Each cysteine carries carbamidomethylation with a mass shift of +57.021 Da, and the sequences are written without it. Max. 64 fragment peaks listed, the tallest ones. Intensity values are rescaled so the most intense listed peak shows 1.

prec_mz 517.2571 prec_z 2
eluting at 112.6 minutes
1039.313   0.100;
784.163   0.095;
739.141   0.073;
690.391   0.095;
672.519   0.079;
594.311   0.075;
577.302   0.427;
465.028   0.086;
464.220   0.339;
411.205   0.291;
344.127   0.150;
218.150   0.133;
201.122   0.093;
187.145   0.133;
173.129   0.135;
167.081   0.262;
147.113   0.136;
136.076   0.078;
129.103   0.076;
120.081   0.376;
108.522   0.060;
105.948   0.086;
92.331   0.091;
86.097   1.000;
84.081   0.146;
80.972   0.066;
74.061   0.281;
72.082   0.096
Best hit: (-17.03)-QMTLLDMAK
Posterior probability: 0.99
Modifications: cyclisation to pyroglutamate on the N-terminus
Chemical formula: C44H76N10O14S2
Precursor error: +1.2 ppm
Matched intensity: 57%
Backbone bonds with an ion: 5 of 8
Protein: Tyrosine-protein kinase BAZ1B (Baz1b, Q9Z277)
Neutral mass: 1032.500 Da
Order taken from the database: Q1-T3, D6-M7
Ion assignments:
1039.313   0.100 unknown;
784.163   0.095 unknown;
739.141   0.073 unknown;
690.391   0.095 y6;
672.519   0.079 unknown;
594.311   0.075 unknown;
577.302   0.427 y5;
465.028   0.086 unknown;
464.220   0.339 y4;
411.205   0.291 unknown;
344.127   0.150 b3;
218.150   0.133 y2;
201.122   0.093 y2-NH3;
187.145   0.133 unknown;
173.129   0.135 unknown;
167.081   0.262 unknown;
147.113   0.136 y1;
136.076   0.078 unknown;
129.103   0.076 y1-H2O;
120.081   0.376 unknown;
108.522   0.060 unknown;
105.948   0.086 unknown;
92.331   0.091 unknown;
86.097   1.000 L/I immonium;
84.081   0.146 K-NH3 immonium;
80.972   0.066 unknown;
74.061   0.281 T immonium;
72.082   0.096 unknown

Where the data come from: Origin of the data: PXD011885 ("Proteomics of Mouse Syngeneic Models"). The sample was obtained from Mus musculus. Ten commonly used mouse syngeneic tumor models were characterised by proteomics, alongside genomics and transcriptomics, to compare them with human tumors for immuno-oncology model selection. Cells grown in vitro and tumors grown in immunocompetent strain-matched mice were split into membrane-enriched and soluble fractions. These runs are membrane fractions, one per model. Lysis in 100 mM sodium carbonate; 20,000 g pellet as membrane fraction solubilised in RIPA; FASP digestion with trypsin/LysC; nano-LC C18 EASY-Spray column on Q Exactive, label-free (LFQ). Recorded for this sample: strain: 4T1; tumor type: breast cancer; extract: membrane-enriched fraction. Proteolytic enzyme: trypsin. Fragmentation was carried out by HCD, with Q Exactive as the instrument.